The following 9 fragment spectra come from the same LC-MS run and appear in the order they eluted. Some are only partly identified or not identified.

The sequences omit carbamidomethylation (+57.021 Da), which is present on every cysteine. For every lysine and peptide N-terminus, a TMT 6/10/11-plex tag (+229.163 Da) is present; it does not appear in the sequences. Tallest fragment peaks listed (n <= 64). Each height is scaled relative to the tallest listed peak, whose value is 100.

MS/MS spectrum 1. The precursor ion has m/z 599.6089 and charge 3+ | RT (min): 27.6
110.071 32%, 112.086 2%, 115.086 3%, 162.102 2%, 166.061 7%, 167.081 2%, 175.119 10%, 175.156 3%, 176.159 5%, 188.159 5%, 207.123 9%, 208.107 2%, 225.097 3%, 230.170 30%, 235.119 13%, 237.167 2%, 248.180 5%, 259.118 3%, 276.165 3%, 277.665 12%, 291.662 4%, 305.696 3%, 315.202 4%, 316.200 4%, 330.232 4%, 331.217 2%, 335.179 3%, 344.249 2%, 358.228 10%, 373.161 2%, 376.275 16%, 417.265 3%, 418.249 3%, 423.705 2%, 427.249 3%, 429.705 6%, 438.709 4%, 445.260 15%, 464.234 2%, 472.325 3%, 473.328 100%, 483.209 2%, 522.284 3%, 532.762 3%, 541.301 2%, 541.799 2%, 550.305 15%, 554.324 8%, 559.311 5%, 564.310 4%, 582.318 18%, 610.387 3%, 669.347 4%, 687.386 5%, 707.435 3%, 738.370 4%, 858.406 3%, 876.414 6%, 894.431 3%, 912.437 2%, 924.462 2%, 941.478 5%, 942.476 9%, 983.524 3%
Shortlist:
#1 QSHSS(+79.97)SS(+79.97)PHPK (tentative)
#2 QSHSSS(+79.97)S(+79.97)PHPK (speculative)
#3 QSHSS(+79.97)S(+79.97)SPHPK (speculative)
The peaks do not settle the modification site.
Source protein: Serine/arginine repetitive matrix protein 2 (SRRM2, Q9UQ35)
Precursor neutral mass: 1795.805 Da
Fragment matches for the first candidate:
110.071 32% "immonium H", 112.086 2% "none", 115.086 3% "none", 162.102 2% "none", 166.061 7% "none", 167.081 2% "none", 175.119 10% "none", 175.156 3% "none", 176.159 5% "none", 188.159 5% "none", 207.123 9% "int. PH-CO", 208.107 2% "none", 225.097 3% "int. SH", 230.170 30% "intact tag", 235.119 13% "int. PH", 237.167 2% "y2 2+", 248.180 5% "none", 259.118 3% "none", 276.165 3% "none", 277.665 12% "none", 291.662 4% "b3 2+", 305.696 3% "y3 2+", 315.202 4% "none", 316.200 4% "none", 330.232 4% "a1", 331.217 2% "none", 335.179 3% "b4 2+", 344.249 2% "none", 358.228 10% "b1", 373.161 2% "none", 376.275 16% "y1", 417.265 3% "a2", 418.249 3% "none", 423.705 2% "none", 427.249 3% "b2-H2O", 429.705 6% "none", 438.709 4% "none", 445.260 15% "b2", 464.234 2% "none", 472.325 3% "none", 473.328 100% "y2", 483.209 2% "none", 522.284 3% "none", 532.762 3% "none", 541.301 2% "none", 541.799 2% "none", 550.305 15% "none", 554.324 8% "a3", 559.311 5% "none", 564.310 4% "b3-H2O", 582.318 18% "b3", 610.387 3% "y3", 669.347 4% "b4", 687.386 5% "none", 707.435 3% "y4", 738.370 4% "b5-H3PO4", 858.406 3% "none", 876.414 6% "none", 894.431 3% "none", 912.437 2% "none", 924.462 2% "none", 941.478 5% "none", 942.476 9% "none", 983.524 3% "none"

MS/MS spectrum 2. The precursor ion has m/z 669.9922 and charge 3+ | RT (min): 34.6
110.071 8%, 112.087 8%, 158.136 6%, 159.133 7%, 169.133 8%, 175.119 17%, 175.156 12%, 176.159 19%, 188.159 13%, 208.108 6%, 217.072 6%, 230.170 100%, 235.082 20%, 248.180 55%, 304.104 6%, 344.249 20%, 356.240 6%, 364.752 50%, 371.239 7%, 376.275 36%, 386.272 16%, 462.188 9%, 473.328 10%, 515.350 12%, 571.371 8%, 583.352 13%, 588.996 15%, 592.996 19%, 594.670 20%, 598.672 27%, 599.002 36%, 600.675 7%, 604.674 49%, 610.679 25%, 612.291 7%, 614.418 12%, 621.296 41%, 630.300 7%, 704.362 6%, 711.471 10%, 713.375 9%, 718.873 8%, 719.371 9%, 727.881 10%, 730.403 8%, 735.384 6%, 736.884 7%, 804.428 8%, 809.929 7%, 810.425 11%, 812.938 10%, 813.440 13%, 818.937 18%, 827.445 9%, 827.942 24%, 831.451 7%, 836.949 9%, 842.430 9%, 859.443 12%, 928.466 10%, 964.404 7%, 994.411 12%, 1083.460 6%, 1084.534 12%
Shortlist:
#1 RNTEES(+79.97)SS(+79.97)PVRK (tentative)
#2 RNTEESS(+79.97)S(+79.97)PVRK (speculative)
#3 RNTEES(+79.97)S(+79.97)SPVRK (speculative)
The peaks do not settle the modification site.
Source protein: Zinc finger CCCH domain-containing protein 13 (ZC3H13, Q5T200)
Precursor neutral mass: 2006.955 Da
Fragment matches for the first candidate:
110.071 8% "none", 112.087 8% "immonium R-NH3", 158.136 6% "none", 159.133 7% "none", 169.133 8% "none", 175.119 17% "none", 175.156 12% "none", 176.159 19% "none", 188.159 13% "none", 208.108 6% "none", 217.072 6% "none", 230.170 100% "intact tag", 235.082 20% "none", 248.180 55% "none", 304.104 6% "none", 344.249 20% "none", 356.240 6% "y4-NH3 2+", 364.752 50% "y4 2+", 371.239 7% "none", 376.275 36% "y1", 386.272 16% "b1", 462.188 9% "none", 473.328 10% "none", 515.350 12% "y2-NH3", 571.371 8% "none", 583.352 13% "b3-H2O", 588.996 15% "none", 592.996 19% "none", 594.670 20% "none", 598.672 27% "none", 599.002 36% "none", 600.675 7% "none", 604.674 49% "none", 610.679 25% "none", 612.291 7% "none", 614.418 12% "y3-NH3", 621.296 41% "none", 630.300 7% "none", 704.362 6% "none", 711.471 10% "y4-NH3", 713.375 9% "b4-NH3", 718.873 8% "none", 719.371 9% "none", 727.881 10% "none", 730.403 8% "b4", 735.384 6% "none", 736.884 7% "none", 804.428 8% "none", 809.929 7% "none", 810.425 11% "none", 812.938 10% "none", 813.440 13% "none", 818.937 18% "none", 827.445 9% "none", 827.942 24% "none", 831.451 7% "a5", 836.949 9% "none", 842.430 9% "none", 859.443 12% "b5", 928.466 10% "b6-H3PO4", 964.404 7% "none", 994.411 12% "none", 1083.460 6% "none", 1084.534 12% "none"

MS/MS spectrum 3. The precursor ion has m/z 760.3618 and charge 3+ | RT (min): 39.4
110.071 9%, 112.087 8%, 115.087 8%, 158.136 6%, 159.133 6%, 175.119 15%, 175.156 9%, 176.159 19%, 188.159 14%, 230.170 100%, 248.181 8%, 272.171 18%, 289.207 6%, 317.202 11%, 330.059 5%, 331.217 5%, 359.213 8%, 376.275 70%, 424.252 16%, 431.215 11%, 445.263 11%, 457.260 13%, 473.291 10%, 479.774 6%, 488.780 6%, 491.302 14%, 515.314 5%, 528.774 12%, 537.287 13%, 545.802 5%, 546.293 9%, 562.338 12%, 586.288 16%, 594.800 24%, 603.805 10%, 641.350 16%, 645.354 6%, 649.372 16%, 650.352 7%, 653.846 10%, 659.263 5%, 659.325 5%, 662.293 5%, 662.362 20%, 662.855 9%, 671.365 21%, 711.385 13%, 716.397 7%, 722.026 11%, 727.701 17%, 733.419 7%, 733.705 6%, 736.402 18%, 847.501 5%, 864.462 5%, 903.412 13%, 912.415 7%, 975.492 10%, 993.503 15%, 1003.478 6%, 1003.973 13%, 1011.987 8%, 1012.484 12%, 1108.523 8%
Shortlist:
#1 ERFARS(+79.97)DDEQSSADK (firm)
Chemical formula: C85[13C]8H150N25[15N]2O37P
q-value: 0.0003
Source protein: Aryl hydrocarbon receptor nuclear translocator (ARNT, P27540)
Precursor neutral mass: 2278.064 Da
Order not shown by the fragments: F3-A4, S6-D7
Fragment matches:
110.071 9% "none", 112.087 8% "immonium R-NH3", 115.087 8% "none", 158.136 6% "none", 159.133 6% "none", 175.119 15% "none", 175.156 9% "none", 176.159 19% "none", 188.159 14% "none", 230.170 100% "intact tag", 248.181 8% "none", 272.171 18% "none", 289.207 6% "none", 317.202 11% "none", 330.059 5% "none", 331.217 5% "a1", 359.213 8% "b1", 376.275 70% "y1", 424.252 16% "none", 431.215 11% "none", 445.263 11% "b5 2+", 457.260 13% "none", 473.291 10% "y2-H2O", 479.774 6% "b6-H3PO4 2+", 488.780 6% "none", 491.302 14% "y2", 515.314 5% "b2", 528.774 12% "none", 537.287 13% "b7-H3PO4 2+", 545.802 5% "none", 546.293 9% "none", 562.338 12% "y3", 586.288 16% "none", 594.800 24% "b8-H3PO4 2+", 603.805 10% "none", 641.350 16% "none", 645.354 6% "b3-NH3", 649.372 16% "y4", 650.352 7% "none", 653.846 10% "none", 659.263 5% "none", 659.325 5% "b9-H3PO4 2+", 662.293 5% "none", 662.362 20% "none", 662.855 9% "none", 671.365 21% "none", 711.385 13% "none", 716.397 7% "b4-NH3", 722.026 11% "none", 727.701 17% "prec-H3PO4 3+", 733.419 7% "b4", 733.705 6% "none", 736.402 18% "y5", 847.501 5% "none", 864.462 5% "y6", 903.412 13% "b14-H3PO4 2+", 912.415 7% "none", 975.492 10% "y7-H2O", 993.503 15% "y7", 1003.478 6% "none", 1003.973 13% "none", 1011.987 8% "none", 1012.484 12% "none", 1108.523 8% "y8"

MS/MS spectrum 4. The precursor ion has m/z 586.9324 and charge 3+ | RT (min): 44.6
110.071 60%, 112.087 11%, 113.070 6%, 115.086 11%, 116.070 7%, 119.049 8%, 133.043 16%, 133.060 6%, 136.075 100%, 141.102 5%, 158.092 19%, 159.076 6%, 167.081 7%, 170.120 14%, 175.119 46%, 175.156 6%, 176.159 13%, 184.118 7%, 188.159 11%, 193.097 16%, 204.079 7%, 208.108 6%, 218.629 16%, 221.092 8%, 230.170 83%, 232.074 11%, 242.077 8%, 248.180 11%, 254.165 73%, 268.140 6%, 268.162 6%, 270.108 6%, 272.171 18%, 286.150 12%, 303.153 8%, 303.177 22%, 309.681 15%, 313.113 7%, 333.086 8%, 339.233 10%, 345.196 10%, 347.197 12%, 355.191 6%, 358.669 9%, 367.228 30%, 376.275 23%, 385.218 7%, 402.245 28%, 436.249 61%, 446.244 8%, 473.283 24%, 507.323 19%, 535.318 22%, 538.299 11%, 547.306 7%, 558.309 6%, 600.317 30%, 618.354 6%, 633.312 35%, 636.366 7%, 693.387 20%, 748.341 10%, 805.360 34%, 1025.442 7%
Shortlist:
#1 HS(+79.97)VTGYGDCAVGAR (firm)
Chemical formula: C67[13C]4H113N21[15N]O26PS
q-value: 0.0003
Source protein: LIM domain-containing protein ajuba (AJUBA, Q96IF1)
Precursor neutral mass: 1757.775 Da
Order not shown by the fragments: S2-T4, G5-Y6, G12-A13
Fragment matches:
110.071 60% "immonium H", 112.087 11% "immonium R-NH3", 113.070 6% "none", 115.086 11% "none", 116.070 7% "none", 119.049 8% "none", 133.043 16% "immonium C(cam)", 133.060 6% "none", 136.075 100% "immonium Y", 141.102 5% "none", 158.092 19% "y1-NH3", 159.076 6% "int. TG", 167.081 7% "none", 170.120 14% "none", 175.119 46% "y1", 175.156 6% "none", 176.159 13% "none", 184.118 7% "b1 2+", 188.159 11% "none", 193.097 16% "int. GY-CO", 204.079 7% "int. CA-CO", 208.108 6% "none", 218.629 16% "b2-H3PO4 2+", 221.092 8% "int. GY", 230.170 83% "intact tag", 232.074 11% "int. CA", 242.077 8% "none", 248.180 11% "none", 254.165 73% "none", 268.140 6% "none", 268.162 6% "b3-H3PO4 2+", 270.108 6% "none", 272.171 18% "none", 286.150 12% "y3-NH3", 303.153 8% "none", 303.177 22% "y3", 309.681 15% "none", 313.113 7% "none", 333.086 8% "int. GDC", 339.233 10% "a1", 345.196 10% "none", 347.197 12% "b5-H3PO4 2+", 355.191 6% "none", 358.669 9% "b4-H2O 2+", 367.228 30% "b1", 376.275 23% "none", 385.218 7% "y4-NH3", 402.245 28% "y4", 436.249 61% "b2-H3PO4", 446.244 8% "none", 473.283 24% "y5", 507.323 19% "none", 535.318 22% "b3-H3PO4", 538.299 11% "none", 547.306 7% "none", 558.309 6% "none", 600.317 30% "none", 618.354 6% "none", 633.312 35% "y6", 636.366 7% "b4-H3PO4", 693.387 20% "b5-H3PO4", 748.341 10% "y7", 805.360 34% "y8", 1025.442 7% "y10"

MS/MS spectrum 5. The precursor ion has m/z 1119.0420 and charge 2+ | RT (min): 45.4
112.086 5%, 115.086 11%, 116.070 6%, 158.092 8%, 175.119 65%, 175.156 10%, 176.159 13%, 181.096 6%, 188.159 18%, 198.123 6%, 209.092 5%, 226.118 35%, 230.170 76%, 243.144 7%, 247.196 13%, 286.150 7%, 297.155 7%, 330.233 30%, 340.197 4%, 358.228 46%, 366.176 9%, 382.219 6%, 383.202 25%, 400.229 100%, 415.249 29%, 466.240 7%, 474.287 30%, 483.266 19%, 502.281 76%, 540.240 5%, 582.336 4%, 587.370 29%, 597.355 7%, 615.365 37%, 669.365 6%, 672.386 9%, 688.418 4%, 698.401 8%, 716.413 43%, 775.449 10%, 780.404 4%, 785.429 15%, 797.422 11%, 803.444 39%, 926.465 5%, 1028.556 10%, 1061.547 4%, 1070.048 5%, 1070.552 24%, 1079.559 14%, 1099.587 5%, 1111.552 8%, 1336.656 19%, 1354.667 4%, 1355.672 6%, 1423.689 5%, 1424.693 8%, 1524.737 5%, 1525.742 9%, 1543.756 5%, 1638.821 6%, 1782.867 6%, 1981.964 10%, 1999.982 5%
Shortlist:
#1 QGSITSPQANEQSVT(+79.97)PQR (firm)
Chemical formula: C86[13C]4H151N27[15N]O36P
Source protein: Serine/arginine repetitive matrix protein 2 (SRRM2, Q9UQ35)
Precursor neutral mass: 2236.069 Da
Order not shown by the fragments: P7-Q8, N10-T15, P16-Q17
Fragment matches:
112.086 5% "immonium R-NH3", 115.086 11% "none", 116.070 6% "none", 158.092 8% "y1-NH3", 175.119 65% "y1", 175.156 10% "none", 176.159 13% "none", 181.096 6% "none", 188.159 18% "none", 198.123 6% "int. PQ-CO", 209.092 5% "none", 226.118 35% "int. PQ", 230.170 76% "intact tag", 243.144 7% "none", 247.196 13% "none", 286.150 7% "y2-NH3", 297.155 7% "int. PQA", 330.233 30% "a1", 340.197 4% "none", 358.228 46% "b1", 366.176 9% "none", 382.219 6% "y3-H2O", 383.202 25% "y3-NH3", 400.229 100% "y3", 415.249 29% "b2", 466.240 7% "none", 474.287 30% "a3", 483.266 19% "y4-H3PO4", 502.281 76% "b3", 540.240 5% "int. PQANE", 582.336 4% "y5-H3PO4", 587.370 29% "a4", 597.355 7% "b4-H2O", 615.365 37% "b4", 669.365 6% "y6-H3PO4", 672.386 9% "none", 688.418 4% "a5", 698.401 8% "b5-H2O", 716.413 43% "b5", 775.449 10% "a6", 780.404 4% "none", 785.429 15% "b6-H2O", 797.422 11% "y7-H3PO4", 803.444 39% "b6", 926.465 5% "y8-H3PO4", 1028.556 10% "b8", 1061.547 4% "none", 1070.048 5% "prec-H3PO4 2+", 1070.552 24% "none", 1079.559 14% "none", 1099.587 5% "b9", 1111.552 8% "y10-H3PO4", 1336.656 19% "y12-H3PO4", 1354.667 4% "none", 1355.672 6% "none", 1423.689 5% "y13-H3PO4", 1424.693 8% "y13-H3PO4 isotope", 1524.737 5% "y14-H3PO4", 1525.742 9% "y14-H3PO4 isotope", 1543.756 5% "none", 1638.821 6% "b14-H2O", 1782.867 6% "none", 1981.964 10% "none", 1999.982 5% "none"

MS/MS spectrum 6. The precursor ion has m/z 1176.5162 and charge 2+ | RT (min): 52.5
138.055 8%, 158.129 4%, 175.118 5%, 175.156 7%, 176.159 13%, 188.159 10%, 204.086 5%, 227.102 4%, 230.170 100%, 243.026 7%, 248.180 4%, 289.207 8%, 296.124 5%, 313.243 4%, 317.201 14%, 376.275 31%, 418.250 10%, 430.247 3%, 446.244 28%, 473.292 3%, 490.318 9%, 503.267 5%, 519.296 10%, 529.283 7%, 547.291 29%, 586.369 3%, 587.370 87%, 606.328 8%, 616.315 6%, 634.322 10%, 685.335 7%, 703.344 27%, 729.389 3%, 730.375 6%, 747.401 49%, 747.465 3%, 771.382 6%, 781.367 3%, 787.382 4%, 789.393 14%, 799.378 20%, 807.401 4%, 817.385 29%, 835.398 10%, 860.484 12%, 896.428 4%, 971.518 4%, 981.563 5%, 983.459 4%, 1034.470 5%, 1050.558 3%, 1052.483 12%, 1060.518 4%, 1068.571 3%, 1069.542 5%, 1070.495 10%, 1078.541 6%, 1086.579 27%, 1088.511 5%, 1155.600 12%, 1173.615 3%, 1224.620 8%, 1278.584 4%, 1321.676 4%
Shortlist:
#1 SETSSNPS(+79.97)S(+79.97)PEICPNK (fair)
#2 SETSS(+79.97)NPSS(+79.97)PEICPNK (speculative)
The peaks do not settle the modification site.
Source protein: Rap1 GTPase-activating protein 2 (RAP1GAP2, Q684P5)
Precursor neutral mass: 2351.018 Da
Fragment matches for the first candidate:
138.055 8% "none", 158.129 4% "none", 175.118 5% "none", 175.156 7% "none", 176.159 13% "none", 188.159 10% "none", 204.086 5% "none", 227.102 4% "int. PE", 230.170 100% "intact tag", 243.026 7% "none", 248.180 4% "none", 289.207 8% "a1", 296.124 5% "none", 313.243 4% "none", 317.201 14% "b1", 376.275 31% "y1", 418.250 10% "a2", 430.247 3% "none", 446.244 28% "b2", 473.292 3% "y2-NH3", 490.318 9% "y2", 503.267 5% "none", 519.296 10% "a3", 529.283 7% "b3-H2O", 547.291 29% "b3", 586.369 3% "none", 587.370 87% "y3", 606.328 8% "a4", 616.315 6% "b4-H2O", 634.322 10% "b4", 685.335 7% "none", 703.344 27% "b5-H2O", 729.389 3% "y4-H2O", 730.375 6% "y4-NH3", 747.401 49% "y4", 747.465 3% "none", 771.382 6% "none", 781.367 3% "none", 787.382 4% "none", 789.393 14% "none", 799.378 20% "none", 807.401 4% "a6", 817.385 29% "b6-H2O", 835.398 10% "b6", 860.484 12% "y5", 896.428 4% "none", 971.518 4% "y6-H2O", 981.563 5% "none", 983.459 4% "none", 1034.470 5% "none", 1050.558 3% "none", 1052.483 12% "none", 1060.518 4% "none", 1068.571 3% "y7-H2O", 1069.542 5% "none", 1070.495 10% "none", 1078.541 6% "none", 1086.579 27% "y7", 1088.511 5% "none", 1155.600 12% "y8-H3PO4", 1173.615 3% "none", 1224.620 8% "none", 1278.584 4% "none", 1321.676 4% "none"

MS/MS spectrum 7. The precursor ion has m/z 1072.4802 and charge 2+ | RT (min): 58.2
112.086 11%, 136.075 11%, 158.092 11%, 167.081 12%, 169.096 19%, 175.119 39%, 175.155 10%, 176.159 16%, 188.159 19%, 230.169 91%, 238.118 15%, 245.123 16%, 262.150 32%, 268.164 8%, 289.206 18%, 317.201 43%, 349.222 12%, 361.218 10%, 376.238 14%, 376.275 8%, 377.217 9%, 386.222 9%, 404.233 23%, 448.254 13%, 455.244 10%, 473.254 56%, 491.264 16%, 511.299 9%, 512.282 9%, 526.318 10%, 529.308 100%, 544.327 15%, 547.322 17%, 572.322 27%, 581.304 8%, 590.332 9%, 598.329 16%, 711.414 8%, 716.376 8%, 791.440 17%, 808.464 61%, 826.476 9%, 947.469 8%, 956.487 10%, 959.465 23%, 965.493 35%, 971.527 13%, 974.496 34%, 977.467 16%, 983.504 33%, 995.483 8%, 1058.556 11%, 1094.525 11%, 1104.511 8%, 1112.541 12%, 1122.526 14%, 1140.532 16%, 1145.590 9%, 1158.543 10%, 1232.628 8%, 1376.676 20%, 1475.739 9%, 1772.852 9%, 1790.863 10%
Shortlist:
#1 SSSVGS(+79.97)SSSYPIS(+79.97)PAVSR (fair)
#2 SSS(+79.97)VGSSSSYPIS(+79.97)PAVSR (speculative)
The peaks do not settle the modification site.
Source protein: Plectin (PLEC, Q15149)
Precursor neutral mass: 2142.946 Da
Fragment matches for the first candidate:
112.086 11% "immonium R-NH3", 136.075 11% "immonium Y", 158.092 11% "y1-NH3", 167.081 12% "none", 169.096 19% "int. PA", 175.119 39% "y1", 175.155 10% "none", 176.159 16% "none", 188.159 19% "none", 230.169 91% "intact tag", 238.118 15% "none", 245.123 16% "y2-NH3", 262.150 32% "y2", 268.164 8% "int. PAV", 289.206 18% "a1", 317.201 43% "b1", 349.222 12% "none", 361.218 10% "y3", 376.238 14% "a2", 376.275 8% "none", 377.217 9% "none", 386.222 9% "b2-H2O", 404.233 23% "b2", 448.254 13% "none", 455.244 10% "none", 473.254 56% "b3-H2O", 491.264 16% "b3", 511.299 9% "y5-H2O", 512.282 9% "y5-NH3", 526.318 10% "none", 529.308 100% "y5", 544.327 15% "none", 547.322 17% "none", 572.322 27% "b4-H2O", 581.304 8% "none", 590.332 9% "b4", 598.329 16% "y6-H3PO4", 711.414 8% "y7-H3PO4", 716.376 8% "b6-H3PO4", 791.440 17% "none", 808.464 61% "y8-H3PO4", 826.476 9% "none", 947.469 8% "none", 956.487 10% "none", 959.465 23% "none", 965.493 35% "none", 971.527 13% "y9-H3PO4", 974.496 34% "none", 977.467 16% "b9-H3PO4", 983.504 33% "none", 995.483 8% "none", 1058.556 11% "y10-H3PO4", 1094.525 11% "none", 1104.511 8% "none", 1112.541 12% "none", 1122.526 14% "none", 1140.532 16% "b10-H3PO4", 1145.590 9% "y11-H3PO4", 1158.543 10% "none", 1232.628 8% "y12-H3PO4", 1376.676 20% "none", 1475.739 9% "none", 1772.852 9% "none", 1790.863 10% "none"

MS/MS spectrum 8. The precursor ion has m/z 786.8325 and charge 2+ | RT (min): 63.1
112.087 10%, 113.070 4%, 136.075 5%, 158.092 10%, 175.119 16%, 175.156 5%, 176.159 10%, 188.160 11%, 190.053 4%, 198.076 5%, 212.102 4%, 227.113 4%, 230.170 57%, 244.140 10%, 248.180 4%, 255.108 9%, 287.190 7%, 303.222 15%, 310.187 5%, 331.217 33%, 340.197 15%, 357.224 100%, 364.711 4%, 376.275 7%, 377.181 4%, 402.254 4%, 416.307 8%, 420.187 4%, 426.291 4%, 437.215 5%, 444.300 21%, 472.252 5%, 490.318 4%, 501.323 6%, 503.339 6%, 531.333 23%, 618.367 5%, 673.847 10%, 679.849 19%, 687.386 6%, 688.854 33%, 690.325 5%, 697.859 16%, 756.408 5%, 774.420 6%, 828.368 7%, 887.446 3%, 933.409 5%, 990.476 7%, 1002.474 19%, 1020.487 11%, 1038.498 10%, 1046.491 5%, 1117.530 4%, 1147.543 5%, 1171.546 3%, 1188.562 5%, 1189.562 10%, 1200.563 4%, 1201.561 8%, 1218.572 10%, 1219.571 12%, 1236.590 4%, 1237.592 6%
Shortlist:
#1 TLSSS(+79.97)SMDLS(+79.97)R (good)
Chemical formula: C54[13C]4H104N15[15N]O28P2S
Source protein: Kinesin light chain 2 (KLC2, Q9H0B6)
Precursor neutral mass: 1571.650 Da
Order not shown by the fragments: S5-S10
Fragment matches:
112.087 10% "immonium R-NH3", 113.070 4% "none", 136.075 5% "none", 158.092 10% "y1-NH3", 175.119 16% "y1", 175.156 5% "none", 176.159 10% "none", 188.160 11% "none", 190.053 4% "none", 198.076 5% "none", 212.102 4% "none", 227.113 4% "none", 230.170 57% "intact tag", 244.140 10% "y2-H3PO4", 248.180 4% "none", 255.108 9% "none", 287.190 7% "none", 303.222 15% "a1", 310.187 5% "none", 331.217 33% "b1", 340.197 15% "none", 357.224 100% "y3-H3PO4", 364.711 4% "none", 376.275 7% "none", 377.181 4% "none", 402.254 4% "none", 416.307 8% "a2", 420.187 4% "none", 426.291 4% "b2-H2O", 437.215 5% "none", 444.300 21% "b2", 472.252 5% "y4-H3PO4", 490.318 4% "none", 501.323 6% "none", 503.339 6% "a3", 531.333 23% "b3", 618.367 5% "b4", 673.847 10% "none", 679.849 19% "none", 687.386 6% "b5-H3PO4", 688.854 33% "none", 690.325 5% "y6-H3PO4", 697.859 16% "none", 756.408 5% "none", 774.420 6% "b6-H3PO4", 828.368 7% "none", 887.446 3% "none", 933.409 5% "none", 990.476 7% "none", 1002.474 19% "none", 1020.487 11% "b8-H3PO4", 1038.498 10% "none", 1046.491 5% "none", 1117.530 4% "none", 1147.543 5% "none", 1171.546 3% "none", 1188.562 5% "none", 1189.562 10% "none", 1200.563 4% "none", 1201.561 8% "none", 1218.572 10% "none", 1219.571 12% "none", 1236.590 4% "none", 1237.592 6% "none"

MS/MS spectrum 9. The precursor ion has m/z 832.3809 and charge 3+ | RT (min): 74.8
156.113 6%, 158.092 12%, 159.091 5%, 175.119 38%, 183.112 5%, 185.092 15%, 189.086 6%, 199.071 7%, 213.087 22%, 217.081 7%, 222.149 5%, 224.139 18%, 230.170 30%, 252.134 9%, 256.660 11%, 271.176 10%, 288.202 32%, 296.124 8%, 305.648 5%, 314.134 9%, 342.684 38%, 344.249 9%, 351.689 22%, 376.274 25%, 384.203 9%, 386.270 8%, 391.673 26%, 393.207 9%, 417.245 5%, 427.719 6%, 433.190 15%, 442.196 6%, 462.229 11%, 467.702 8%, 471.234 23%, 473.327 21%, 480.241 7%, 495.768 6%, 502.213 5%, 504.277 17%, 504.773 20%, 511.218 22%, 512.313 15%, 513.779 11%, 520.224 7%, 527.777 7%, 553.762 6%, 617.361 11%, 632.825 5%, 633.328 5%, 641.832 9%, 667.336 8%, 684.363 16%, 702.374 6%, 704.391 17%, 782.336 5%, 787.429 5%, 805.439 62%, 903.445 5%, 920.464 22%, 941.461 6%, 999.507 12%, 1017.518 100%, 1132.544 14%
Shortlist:
#1 RGS(+79.97)GDTSS(+79.97)LIDPDTSLSELR (tentative)
#2 RGS(+79.97)GDTS(+79.97)SLIDPDTSLSELR (speculative)
#3 RGS(+79.97)GDT(+79.97)SSLIDPDTSLSELR (speculative)
The peaks do not settle the modification site.
Source protein: Leucine-rich repeat flightless-interacting protein 2 (LRRFIP2, Q9Y608)
Precursor neutral mass: 2494.121 Da
Fragment matches for the first candidate:
156.113 6% "none", 158.092 12% "y1-NH3", 159.091 5% "none", 175.119 38% "y1", 183.112 5% "none", 185.092 15% "int. DP-CO", 189.086 6% "int. TS", 199.071 7% "int. DT-H2O", 213.087 22% "int. DP", 217.081 7% "int. DT", 222.149 5% "b2 2+", 224.139 18% "none", 230.170 30% "intact tag", 252.134 9% "none", 256.660 11% "b3-H3PO4 2+", 271.176 10% "y2-NH3", 288.202 32% "y2", 296.124 8% "int. PDT-H2O", 305.648 5% "b3 2+", 314.134 9% "int. PDT", 342.684 38% "b5-H3PO4 2+", 344.249 9% "none", 351.689 22% "none", 376.274 25% "none", 384.203 9% "none", 386.270 8% "b1", 391.673 26% "b5 2+", 393.207 9% "b6-H3PO4 2+", 417.245 5% "y3", 427.719 6% "none", 433.190 15% "b6-H2O 2+", 442.196 6% "b6 2+", 462.229 11% "none", 467.702 8% "none", 471.234 23% "none", 473.327 21% "none", 480.241 7% "none", 495.768 6% "none", 502.213 5% "none", 504.277 17% "y4", 504.773 20% "none", 511.218 22% "none", 512.313 15% "b3-H3PO4", 513.779 11% "none", 520.224 7% "b8-H3PO4 2+", 527.777 7% "none", 553.762 6% "none", 617.361 11% "y5", 632.825 5% "none", 633.328 5% "none", 641.832 9% "none", 667.336 8% "none", 684.363 16% "b5-H3PO4", 702.374 6% "none", 704.391 17% "y6", 782.336 5% "b5", 787.429 5% "y7-H2O", 805.439 62% "y7", 903.445 5% "y8-NH3", 920.464 22% "y8", 941.461 6% "none", 999.507 12% "y9-H2O", 1017.518 100% "y9", 1132.544 14% "y10"

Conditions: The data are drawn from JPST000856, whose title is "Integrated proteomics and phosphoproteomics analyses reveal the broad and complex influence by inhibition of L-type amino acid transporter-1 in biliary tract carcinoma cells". Sample: Homo sapiens. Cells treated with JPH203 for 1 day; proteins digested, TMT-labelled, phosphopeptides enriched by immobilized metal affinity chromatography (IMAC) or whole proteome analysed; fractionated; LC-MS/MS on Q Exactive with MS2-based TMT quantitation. Conditions of this sample: strain: KKU-100; material: biliary tract cancer cells; extract: IMAC phosphopeptide enrichment. The peptides come from proteins digested with trypsin. The experiment used Q Exactive as its mass spectrometer.